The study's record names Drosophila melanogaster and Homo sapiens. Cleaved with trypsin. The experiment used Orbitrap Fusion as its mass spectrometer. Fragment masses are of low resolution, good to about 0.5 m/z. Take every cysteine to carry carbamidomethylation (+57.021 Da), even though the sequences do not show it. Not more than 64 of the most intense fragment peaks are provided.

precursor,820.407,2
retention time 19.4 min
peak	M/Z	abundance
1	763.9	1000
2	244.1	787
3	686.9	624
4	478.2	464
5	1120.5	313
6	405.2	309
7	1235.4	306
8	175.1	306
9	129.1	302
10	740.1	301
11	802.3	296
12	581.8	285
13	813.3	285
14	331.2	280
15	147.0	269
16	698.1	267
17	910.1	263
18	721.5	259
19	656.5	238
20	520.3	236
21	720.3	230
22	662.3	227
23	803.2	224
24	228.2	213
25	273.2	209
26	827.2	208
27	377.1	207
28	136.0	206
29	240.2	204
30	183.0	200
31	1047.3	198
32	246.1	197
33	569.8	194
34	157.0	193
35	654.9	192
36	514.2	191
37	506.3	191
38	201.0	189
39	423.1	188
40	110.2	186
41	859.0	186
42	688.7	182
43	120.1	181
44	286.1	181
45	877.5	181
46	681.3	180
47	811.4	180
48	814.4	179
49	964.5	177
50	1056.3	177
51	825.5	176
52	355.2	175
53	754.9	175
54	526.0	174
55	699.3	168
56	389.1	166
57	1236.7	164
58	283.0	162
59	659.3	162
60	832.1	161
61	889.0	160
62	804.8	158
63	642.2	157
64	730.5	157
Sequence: LPGHN[+0.9840]GSVNAVDFSPK
Probability: 98%
PTMs: deamidation on N5
Formula: C72H110N20O24
Calculated monoisotopic mass: 1638.8002 Da
Bond coverage: 8 of 15
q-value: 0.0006
Species: Drosophila melanogaster
Neutral mass: 1638.799 Da
Order not shown by the fragments: P2-G3, G6-D12
Identified fragments:
mz,ion
147.0,y1
244.1,y2
331.2,y3
478.2,y4
1120.5,y11
1235.4,y12
686.9,y13²⁺
763.9,y15²⁺
405.2,b4
520.3,b5
581.8,b12²⁺
129.1,y1-H2O
240.2,a3
377.1,a4
877.5,y8 or b9
811.4,prec-H2O²⁺
120.1,imm(F)